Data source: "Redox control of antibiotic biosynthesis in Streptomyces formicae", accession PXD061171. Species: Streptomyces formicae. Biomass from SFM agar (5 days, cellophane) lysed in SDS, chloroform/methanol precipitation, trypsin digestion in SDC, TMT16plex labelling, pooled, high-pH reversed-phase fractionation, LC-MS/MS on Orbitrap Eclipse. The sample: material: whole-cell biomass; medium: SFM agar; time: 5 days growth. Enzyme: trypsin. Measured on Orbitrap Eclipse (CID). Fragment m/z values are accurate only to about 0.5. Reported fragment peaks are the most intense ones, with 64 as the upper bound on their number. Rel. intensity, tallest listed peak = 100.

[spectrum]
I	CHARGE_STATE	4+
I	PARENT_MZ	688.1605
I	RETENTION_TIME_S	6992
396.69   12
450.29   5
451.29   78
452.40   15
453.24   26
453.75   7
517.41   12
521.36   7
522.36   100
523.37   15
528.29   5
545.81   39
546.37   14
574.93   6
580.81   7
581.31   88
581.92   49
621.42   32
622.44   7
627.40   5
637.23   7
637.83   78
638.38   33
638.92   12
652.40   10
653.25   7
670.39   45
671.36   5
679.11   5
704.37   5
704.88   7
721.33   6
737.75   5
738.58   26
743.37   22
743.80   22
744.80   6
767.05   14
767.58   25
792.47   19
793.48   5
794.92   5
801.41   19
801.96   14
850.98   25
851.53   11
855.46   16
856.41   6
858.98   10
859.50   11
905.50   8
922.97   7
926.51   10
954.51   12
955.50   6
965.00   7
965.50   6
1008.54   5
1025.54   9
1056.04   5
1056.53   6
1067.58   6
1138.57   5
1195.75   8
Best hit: (tmtpro)-TVSEALQGALVDLVDLSLVAK(tmtpro) 99%
Modifications: a TMTpro tag on the N-terminus and a TMTpro tag on K21
Molecular formula: C111[13C]14H215N25[15N]4O38
Monoisotopic mass: 2748.6134 Da
Share of listed intensity explained: 55%
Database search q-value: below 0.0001
Source protein: Non-specific DNA-binding protein Dps / Iron-binding ferritin-like antioxidant protein / Ferroxidase (KY5_5884, A0A291QH19)
Location: 15-35
Species: Streptomyces formicae
Precursor neutral mass: 2748.613 Da
Peak annotations: y1 = 451.29, y1 isotope = 452.40, b7++ = 517.41, y2 = 522.36, y2 isotope = 523.37, b8++ = 545.81, y8++ = 574.93, b9++ = 581.31, y3 = 621.42, y3 isotope = 622.44, b10++ = 637.83, b4 = 721.33, y11++ = 738.58, b5 = 792.47, b5 isotope = 793.48, y12++ = 794.92, b13++ = 801.41, b14++ = 850.98, y14++ = 859.50, b6 = 905.50, y15++ = 922.97, b16++ = 965.00, b17++ = 1008.54